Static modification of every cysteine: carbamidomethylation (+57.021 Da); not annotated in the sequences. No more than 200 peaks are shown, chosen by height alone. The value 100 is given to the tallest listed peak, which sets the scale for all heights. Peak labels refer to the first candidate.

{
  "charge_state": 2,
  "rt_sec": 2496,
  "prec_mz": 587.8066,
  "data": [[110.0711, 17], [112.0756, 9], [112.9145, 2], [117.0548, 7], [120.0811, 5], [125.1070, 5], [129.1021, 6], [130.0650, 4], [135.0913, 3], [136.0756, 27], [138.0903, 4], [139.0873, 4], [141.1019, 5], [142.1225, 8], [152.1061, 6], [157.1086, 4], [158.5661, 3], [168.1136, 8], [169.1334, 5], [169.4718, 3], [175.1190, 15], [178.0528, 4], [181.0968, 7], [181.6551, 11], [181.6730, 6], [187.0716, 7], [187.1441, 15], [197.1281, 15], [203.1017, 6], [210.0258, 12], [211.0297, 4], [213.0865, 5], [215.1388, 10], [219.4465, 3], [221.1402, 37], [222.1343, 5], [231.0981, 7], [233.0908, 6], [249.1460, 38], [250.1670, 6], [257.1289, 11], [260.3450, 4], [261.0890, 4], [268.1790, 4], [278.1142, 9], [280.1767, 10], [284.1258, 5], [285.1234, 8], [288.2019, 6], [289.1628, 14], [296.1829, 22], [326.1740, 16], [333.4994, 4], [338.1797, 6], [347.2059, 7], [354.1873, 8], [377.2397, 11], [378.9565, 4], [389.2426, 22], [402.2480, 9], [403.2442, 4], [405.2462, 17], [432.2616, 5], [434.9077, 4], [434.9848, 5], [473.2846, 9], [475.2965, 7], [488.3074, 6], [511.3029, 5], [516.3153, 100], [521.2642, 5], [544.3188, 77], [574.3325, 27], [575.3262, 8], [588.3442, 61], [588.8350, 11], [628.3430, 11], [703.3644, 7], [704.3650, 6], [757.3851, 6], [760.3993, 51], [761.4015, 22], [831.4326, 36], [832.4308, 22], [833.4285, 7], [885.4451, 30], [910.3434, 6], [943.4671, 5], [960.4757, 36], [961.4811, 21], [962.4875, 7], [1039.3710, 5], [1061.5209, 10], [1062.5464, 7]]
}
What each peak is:
157.1086  y1-H2O
175.1190  y1
187.1441  a2
197.1281  b2-H2O
215.1388  b2
289.1628  y3
326.1740  b3-H2O
402.2480  y4
473.2846  y5
574.3325  y6
703.3644  y7
704.3650  y7 isotope
760.3993  y8
761.4015  y8 isotope
831.4326  y9
832.4308  y9 isotope
833.4285  y9 2nd isotope
943.4671  b10
960.4757  y10
961.4811  y10 isotope
962.4875  y10 2nd isotope
1061.5209  y11
Candidates: {"LTEAGETAIGGR": "99%"}
Elemental formula: C48H83N15O19 | Calculated monoisotopic mass: 1173.5990 Da | Intensity explained: 31% | Bonds covered: 11 of 11 | From protein: Probable lipid carrier protein or keto acyl-CoA thiolase Ltp3 (ltp3, I6YGD8) | Taxon: Mycobacterium tuberculosis | Neutral mass: 1173.599 Da

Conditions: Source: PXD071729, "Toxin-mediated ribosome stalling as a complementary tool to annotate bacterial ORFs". The sample material stems from Mycobacterium tuberculosis H37Rv. Proteolysis: trypsin. The mass spectrometer was Orbitrap Eclipse.